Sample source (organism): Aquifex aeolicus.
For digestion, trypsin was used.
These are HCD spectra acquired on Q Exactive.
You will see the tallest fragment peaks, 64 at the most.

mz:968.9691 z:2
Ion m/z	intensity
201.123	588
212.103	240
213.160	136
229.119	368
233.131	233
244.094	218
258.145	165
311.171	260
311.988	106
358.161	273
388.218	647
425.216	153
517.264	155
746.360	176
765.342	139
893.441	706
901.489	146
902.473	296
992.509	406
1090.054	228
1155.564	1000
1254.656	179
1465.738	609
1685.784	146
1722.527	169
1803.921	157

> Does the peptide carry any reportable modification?
No, nothing to report.

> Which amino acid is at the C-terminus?
Lysine, K.

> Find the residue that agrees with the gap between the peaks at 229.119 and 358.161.
The difference is 129.042, which corresponds to glutamate (E), residue mass 129.043.

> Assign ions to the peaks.
388.218 y4 | 517.264 y5 | 746.360 y7 | 893.441 y8 | 992.509 y9 | 1155.564 y10 | 1254.656 y11 | 1465.738 y13 | 229.119 b2 | 358.161 b3 | 1803.921 y16-H2O | 765.342 b7-NH3 | 201.123 a2 | 212.103 internal-NP | 244.094 internal-EN | 311.171 internal-PNV | 425.216 internal-NPNV

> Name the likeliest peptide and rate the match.
DIENPNVYVFTQEPSGK (confident, 99%)